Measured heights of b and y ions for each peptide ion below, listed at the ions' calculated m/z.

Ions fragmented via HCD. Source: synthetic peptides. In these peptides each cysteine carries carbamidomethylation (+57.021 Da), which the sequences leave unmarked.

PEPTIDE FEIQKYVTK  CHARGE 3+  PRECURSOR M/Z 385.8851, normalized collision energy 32
147.113 609 y1+
248.160 999 y2+
255.650 30 y4++
277.118 639 b2+
319.697 30 y5++
347.229 460 y3+
383.727 70 y6++
390.202 60 b3+
440.269 160 y7++
504.790 50 y8++
510.292 629 y4+
518.261 20 b4+
638.387 579 y5+
646.356 20 b5+
766.446 360 y6+
809.419 30 b6+

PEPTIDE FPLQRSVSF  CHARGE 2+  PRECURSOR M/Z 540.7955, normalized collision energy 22
166.086 105 y1+
245.128 158 b2+
253.118 315 y2+
414.740 158 b7++
418.735 105 y7++
458.256 263 b8++
467.261 999 y8++
595.320 53 y5+
723.378 158 y6+
828.473 263 b7+
836.462 368 y7+
915.505 105 b8+
933.515 158 y8+

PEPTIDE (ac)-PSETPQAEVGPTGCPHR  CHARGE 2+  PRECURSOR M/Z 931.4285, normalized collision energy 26
175.119 110 y1+
227.103 90 b2+
356.145 260 b3+
409.231 210 y3+
457.193 420 b4+
554.246 80 b5+
569.261 50 y4+
626.283 80 y5+
682.304 50 b6+
703.336 999 y13++
753.341 140 b7+
753.860 240 y14++
818.381 40 y15++
824.383 220 y7+
881.405 719 y8+
882.384 210 b8+
980.473 350 y9+
981.452 110 b9+
1109.516 250 y10+
1180.553 200 y11+
1308.611 40 y12+
1405.664 719 y13+
1506.712 40 y14+

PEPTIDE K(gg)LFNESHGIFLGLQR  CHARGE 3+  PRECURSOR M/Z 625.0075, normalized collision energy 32
175.119 130 y1+
303.178 50 y2+
356.229 150 b2+
416.262 50 y3+
473.283 460 y4+
485.741 130 b7++
503.298 100 b3+
514.251 240 b8++
520.804 230 y9++
564.320 140 y10++
570.793 80 b9++
586.367 340 y5+
617.341 30 b4+
628.841 100 y11++
644.328 50 b10++
685.862 290 y12++
729.380 30 b12++
733.436 869 y6+
746.383 40 b5+
759.397 999 y13++
815.939 360 y14++
833.415 80 b6+
846.520 220 y7+
903.541 749 y8+
1027.496 40 b8+
1040.600 150 y9+
1127.632 100 y10+
1370.718 30 y12+

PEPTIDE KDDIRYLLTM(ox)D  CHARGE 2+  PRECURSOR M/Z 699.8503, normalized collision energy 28
134.045 40 y1+
244.129 150 b2+
281.080 999 y2+
359.156 360 b3+
382.128 999 y3+
396.206 20 b6++
452.748 90 b7++
472.240 50 b4+
495.212 260 y4+
509.290 210 b8++
559.814 380 b9++
608.296 50 y5+
628.341 180 b5+
633.332 709 b10++
771.359 50 y6+
791.405 110 b6+
904.489 509 b7+
927.460 160 y7+
1017.573 939 b8+
1040.544 270 y8+
1118.620 320 b9+
1155.571 180 y9+
1270.598 260 y10+

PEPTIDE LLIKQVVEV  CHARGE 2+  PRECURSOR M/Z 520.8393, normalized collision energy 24
118.086 280 y1+
227.175 460 b2+
247.129 320 y2+
340.259 40 b3+
346.197 80 y3+
348.244 70 b6++
397.779 120 b7++
407.755 20 y7++
462.300 290 b8++
468.354 20 b4+
573.324 20 y5+
596.413 50 b5+
695.481 490 b6+
701.419 130 y6+
794.550 999 b7+
814.503 500 y7+
923.592 539 b8+
927.587 50 y8+

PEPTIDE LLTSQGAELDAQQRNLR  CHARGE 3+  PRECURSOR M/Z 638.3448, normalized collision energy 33
175.119 60 y1+
227.175 180 b2+
288.203 10 y2+
328.223 30 b3+
402.246 20 y3+
443.254 360 y7++
500.768 40 y8++
557.310 110 y9++
621.831 80 y10++
657.350 110 y11++
685.860 599 y12++
749.890 200 y13++
793.406 460 y14++
843.930 999 y15++
885.501 60 y7+
900.472 110 y16++

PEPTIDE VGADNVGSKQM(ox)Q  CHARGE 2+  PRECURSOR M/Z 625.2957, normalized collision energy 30
147.076 100 y1+
157.097 180 b2+
228.134 90 b3+
294.112 100 y2+
343.161 160 b4+
422.170 100 y3+
454.219 10 y8++
457.204 170 b5+
478.743 20 b10++
511.732 10 y9++
547.251 10 y10++
550.265 110 y4+
552.261 110 b11++
556.273 170 b6+
575.761 40 y11++
613.294 50 b7+
637.297 120 y5+
694.319 999 y6+
793.387 180 y7+
828.421 30 b9+
907.430 110 y8+
956.480 40 b10+
1022.457 70 y9+
1093.494 30 y10+
1103.515 30 b11+
1150.516 50 y11+

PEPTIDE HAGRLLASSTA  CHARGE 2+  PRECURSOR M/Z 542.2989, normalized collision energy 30
191.103 674 y2+
209.103 824 b2+
268.159 12 b5++
278.135 100 y3+
324.701 225 b6++
360.219 450 b7++
365.167 37 y4+
403.735 575 b8++
422.226 50 b4+
436.204 75 y5+
438.251 649 y9++
447.251 924 b9++
497.775 999 b10++
535.310 75 b5+
648.394 250 b6+
719.431 250 b7+
806.463 212 b8+
875.495 974 y9+
893.495 287 b9+
946.532 799 y10+
994.543 25 b10+

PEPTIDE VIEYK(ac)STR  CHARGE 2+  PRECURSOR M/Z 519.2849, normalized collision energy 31
175.119 20 y1+
213.160 190 b2+
267.156 10 y4++
276.167 20 y2+
342.202 40 b3+
348.687 30 y5++
363.199 110 y3+
469.751 20 y7++
533.304 100 y4+
696.367 300 y5+
825.410 999 y6+
938.494 100 y7+

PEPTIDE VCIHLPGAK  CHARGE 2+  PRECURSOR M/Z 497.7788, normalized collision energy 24
147.113 190 y1+
218.150 40 y2+
260.106 909 b2+
275.171 50 y3+
311.687 50 y6++
368.229 220 y7++
372.224 829 y4+
448.245 979 y8++
485.308 370 y5+
510.249 260 b4+
622.367 819 y6+
623.333 460 b5+
720.386 20 b6+
735.451 999 y7+
777.408 40 b7+
848.445 200 b8+
895.482 180 y8+

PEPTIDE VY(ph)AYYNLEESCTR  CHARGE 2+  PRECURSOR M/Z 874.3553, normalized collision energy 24
175.119 60 y1+
276.167 60 y2+
343.105 699 b2+
414.142 729 b3+
436.197 100 y3+
523.229 350 y4+
577.206 739 b4+
652.272 350 y5+
703.306 20 y11++
740.269 260 b5+
781.315 679 y6+
824.821 70 y12++
854.312 150 b6+
894.399 410 y7+
967.396 230 b7+
1008.441 919 y8+
1096.439 120 b8+
1171.505 999 y9+
1225.481 60 b9+
1334.568 440 y10+
1405.605 480 y11+
1648.635 20 y12+

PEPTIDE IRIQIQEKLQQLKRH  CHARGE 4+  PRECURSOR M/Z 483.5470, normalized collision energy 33
156.077 468 y1+
256.171 234 b4++
270.192 128 b2+
277.182 21 y4++
312.178 106 y2+
312.713 42 b5++
350.889 21 y8+++
376.742 21 b6++
383.277 128 b3+
405.241 42 y6++
440.273 234 y3+
461.783 276 y7++
474.284 42 y11+++
511.335 999 b4+
525.830 298 y8++
553.357 170 y4+
561.853 42 b9++
590.352 489 y9++
592.704 42 b14+++
606.699 64 y14+++
624.419 340 b5+
625.883 64 b10++
654.381 276 y10++
681.415 106 y5+
710.923 64 y11++
752.478 85 b6+
809.474 85 y6+
881.520 64 b7+
922.558 64 y7+

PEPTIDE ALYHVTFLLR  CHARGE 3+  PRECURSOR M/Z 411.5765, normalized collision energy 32
175.119 240 y1+
185.128 110 b2+
288.203 210 y2+
348.192 20 b3+
401.287 240 y3+
443.269 579 y7++
485.251 70 b4+
524.801 130 y8++
548.355 270 y4+
581.343 30 y9++
584.319 40 b5+
649.403 849 y5+
685.367 30 b6+
748.472 999 y6+
885.531 110 y7+
1048.594 10 y8+